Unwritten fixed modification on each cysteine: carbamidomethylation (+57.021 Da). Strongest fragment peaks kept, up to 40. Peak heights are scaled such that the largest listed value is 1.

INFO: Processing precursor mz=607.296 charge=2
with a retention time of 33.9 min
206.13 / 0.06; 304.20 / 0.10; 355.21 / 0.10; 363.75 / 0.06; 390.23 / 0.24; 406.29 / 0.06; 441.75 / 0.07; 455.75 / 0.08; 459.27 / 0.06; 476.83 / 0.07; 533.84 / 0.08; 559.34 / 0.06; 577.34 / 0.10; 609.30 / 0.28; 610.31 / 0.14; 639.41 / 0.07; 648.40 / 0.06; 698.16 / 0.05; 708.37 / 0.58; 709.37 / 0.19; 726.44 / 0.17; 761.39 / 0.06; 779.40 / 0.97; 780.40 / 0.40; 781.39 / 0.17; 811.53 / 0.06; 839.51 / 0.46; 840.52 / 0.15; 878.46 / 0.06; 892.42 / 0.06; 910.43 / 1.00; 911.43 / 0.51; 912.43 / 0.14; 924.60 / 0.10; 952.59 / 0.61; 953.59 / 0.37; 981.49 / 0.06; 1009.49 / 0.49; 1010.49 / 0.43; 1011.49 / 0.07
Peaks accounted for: 910.43 is b(9); 779.40 is b(8); 708.37 is b(7); 911.43 is b(9) M+1; 1009.49 is b(10); 780.40 is b(8) M+1; 609.30 is b(6); 390.23 is b(8)++; 709.37 is b(7) M+1; 610.31 is b(6) M+1; 304.20 is y(2); 455.75 is b(9)++; 981.49 is a(10); 892.42 is b(9)-H2O; 761.39 is b(8)-H2O
Best hit: MHSGPVVAMVW
Conf.: 99%
Formula: C55H84N14O13S2
Bonds covered: 5 of 10
Observed mass: 1212.577 Da

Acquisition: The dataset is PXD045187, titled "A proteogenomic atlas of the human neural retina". Sample: Homo sapiens. The sample: material: neural retina; clinical group: healthy (no visual impairment). Cleaved with chymotrypsin. Note that the instrument was timsTOF Pro 2. Fragment tolerance: 0.5 m/z.